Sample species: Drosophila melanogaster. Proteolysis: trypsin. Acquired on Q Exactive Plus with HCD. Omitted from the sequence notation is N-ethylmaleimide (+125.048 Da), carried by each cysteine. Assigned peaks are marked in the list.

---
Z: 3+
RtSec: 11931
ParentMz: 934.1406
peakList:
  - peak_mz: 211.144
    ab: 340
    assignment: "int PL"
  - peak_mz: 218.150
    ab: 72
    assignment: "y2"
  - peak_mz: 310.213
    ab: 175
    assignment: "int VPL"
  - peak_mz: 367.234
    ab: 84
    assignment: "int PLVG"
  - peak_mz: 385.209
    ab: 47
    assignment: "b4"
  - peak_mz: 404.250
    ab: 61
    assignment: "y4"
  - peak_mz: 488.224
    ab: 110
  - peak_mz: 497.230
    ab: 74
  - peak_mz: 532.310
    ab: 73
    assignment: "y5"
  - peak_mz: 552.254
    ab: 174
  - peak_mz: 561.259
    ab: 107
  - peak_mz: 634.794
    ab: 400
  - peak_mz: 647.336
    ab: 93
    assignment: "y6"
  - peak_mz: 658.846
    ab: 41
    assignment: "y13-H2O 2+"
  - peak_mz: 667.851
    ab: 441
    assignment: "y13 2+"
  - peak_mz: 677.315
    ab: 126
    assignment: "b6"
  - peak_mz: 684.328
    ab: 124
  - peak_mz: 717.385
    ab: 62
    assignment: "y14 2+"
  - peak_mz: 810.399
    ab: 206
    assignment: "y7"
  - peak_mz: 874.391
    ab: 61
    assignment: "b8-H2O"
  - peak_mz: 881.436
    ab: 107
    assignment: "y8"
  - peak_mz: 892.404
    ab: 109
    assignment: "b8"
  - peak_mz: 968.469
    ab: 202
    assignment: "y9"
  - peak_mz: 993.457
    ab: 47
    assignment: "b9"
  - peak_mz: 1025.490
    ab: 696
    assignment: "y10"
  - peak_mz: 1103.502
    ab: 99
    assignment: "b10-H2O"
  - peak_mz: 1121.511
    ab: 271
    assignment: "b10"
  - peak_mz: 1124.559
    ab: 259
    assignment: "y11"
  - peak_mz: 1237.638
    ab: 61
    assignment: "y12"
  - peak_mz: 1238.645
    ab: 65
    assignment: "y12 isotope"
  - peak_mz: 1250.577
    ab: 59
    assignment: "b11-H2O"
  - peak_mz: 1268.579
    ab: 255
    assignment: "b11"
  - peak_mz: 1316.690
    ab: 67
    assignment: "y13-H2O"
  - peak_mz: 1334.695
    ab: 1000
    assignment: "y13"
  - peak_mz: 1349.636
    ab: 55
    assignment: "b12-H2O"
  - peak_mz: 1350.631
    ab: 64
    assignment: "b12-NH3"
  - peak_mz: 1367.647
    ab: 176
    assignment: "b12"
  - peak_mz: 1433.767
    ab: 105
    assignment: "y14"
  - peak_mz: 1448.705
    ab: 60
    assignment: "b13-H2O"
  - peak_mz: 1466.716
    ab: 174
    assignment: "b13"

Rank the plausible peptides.
SPVTYESQTQFVVPLVGSAYDQSVAK
Estimated confidence: 0.95
Other contenders: none in contention

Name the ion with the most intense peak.
mz=1334.695; ion=y13; description=the last 13 residues (PLVGSAYDQSVAK), charge 1+

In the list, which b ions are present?
b4, b6, b8, b9, b10, b11, b12 and b13.

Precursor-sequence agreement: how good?
The mass error is +1.2 ppm, as the calculated m/z is 934.1395.

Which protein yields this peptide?
Hypoxia up-regulated protein 1 (Grp170, O46067), residues 635 to 660.